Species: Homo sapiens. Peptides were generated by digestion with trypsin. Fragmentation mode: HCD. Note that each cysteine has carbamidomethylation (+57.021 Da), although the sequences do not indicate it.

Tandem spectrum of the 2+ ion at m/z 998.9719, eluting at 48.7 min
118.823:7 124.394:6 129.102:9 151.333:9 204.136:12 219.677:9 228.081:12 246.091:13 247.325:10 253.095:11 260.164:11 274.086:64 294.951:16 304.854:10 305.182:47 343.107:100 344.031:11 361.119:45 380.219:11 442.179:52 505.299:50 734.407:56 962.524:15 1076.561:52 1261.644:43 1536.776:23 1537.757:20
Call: NCSVSSTNANDITQSLTGK (90%)
Modified residues: only the fixed ones
Mass error: +6.3 ppm
Explained intensity: 39%
Bonds covered: 7 of 18
Protein's organism: Homo sapiens
Peak identities: 129.102 (y1-H2O), 204.136 (y2), 305.182 (y3), 505.299 (y5), 734.407 (y7), 962.524 (y9), 1076.561 (y10), 1261.644 (y12)